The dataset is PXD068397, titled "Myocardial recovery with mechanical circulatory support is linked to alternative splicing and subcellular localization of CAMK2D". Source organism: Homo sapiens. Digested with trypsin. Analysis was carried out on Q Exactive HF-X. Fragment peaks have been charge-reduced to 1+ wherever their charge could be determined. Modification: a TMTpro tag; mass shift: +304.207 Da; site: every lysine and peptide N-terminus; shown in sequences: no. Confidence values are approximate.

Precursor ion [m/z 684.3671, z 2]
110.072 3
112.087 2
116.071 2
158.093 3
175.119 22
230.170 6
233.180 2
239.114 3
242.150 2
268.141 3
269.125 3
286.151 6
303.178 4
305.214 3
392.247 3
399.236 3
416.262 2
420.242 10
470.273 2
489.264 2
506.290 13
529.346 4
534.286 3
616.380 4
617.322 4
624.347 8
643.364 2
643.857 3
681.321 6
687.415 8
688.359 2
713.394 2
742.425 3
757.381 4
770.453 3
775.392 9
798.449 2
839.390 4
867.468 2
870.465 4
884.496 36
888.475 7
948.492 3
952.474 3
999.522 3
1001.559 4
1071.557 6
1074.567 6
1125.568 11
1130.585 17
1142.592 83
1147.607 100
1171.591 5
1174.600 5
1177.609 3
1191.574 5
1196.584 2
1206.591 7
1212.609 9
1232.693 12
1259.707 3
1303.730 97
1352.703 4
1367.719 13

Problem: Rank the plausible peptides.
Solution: DNM(+15.99)ASLIQR (prob. 0.99)

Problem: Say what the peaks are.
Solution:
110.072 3 unassigned
112.087 2 imm. R-NH3
116.071 2 unassigned
158.093 3 y1-NH3
175.119 22 y1
230.170 6 unassigned
233.180 2 unassigned
239.114 3 unassigned
242.150 2 unassigned
268.141 3 unassigned
269.125 3 unassigned
286.151 6 y2-NH3
303.178 4 y2
305.214 3 whole tag
392.247 3 a1
399.236 3 y3-NH3
416.262 2 y3
420.242 10 b1
470.273 2 unassigned
489.264 2 unassigned
506.290 13 a2
529.346 4 y4
534.286 3 b2
616.380 4 y5
617.322 4 b3-CH4SO
624.347 8 unassigned
643.364 2 unassigned
643.857 3 unassigned
681.321 6 b3
687.415 8 y6
688.359 2 b4-CH4SO
713.394 2 unassigned
742.425 3 unassigned
757.381 4 unassigned
770.453 3 y7-CH4SO
775.392 9 b5-CH4SO
798.449 2 unassigned
839.390 4 b5
867.468 2 unassigned
870.465 4 unassigned
884.496 36 y8-CH4SO
888.475 7 b6-CH4SO
948.492 3 y8
952.474 3 b6
999.522 3 unassigned
1001.559 4 b7-CH4SO
1071.557 6 unassigned
1074.567 6 unassigned
1125.568 11 unassigned
1130.585 17 unassigned
1142.592 83 unassigned
1147.607 100 unassigned
1171.591 5 unassigned
1174.600 5 unassigned
1177.609 3 unassigned
1191.574 5 unassigned
1196.584 2 unassigned
1206.591 7 unassigned
1212.609 9 unassigned
1232.693 12 unassigned
1259.707 3 unassigned
1303.730 97 unassigned
1352.703 4 unassigned
1367.719 13 unassigned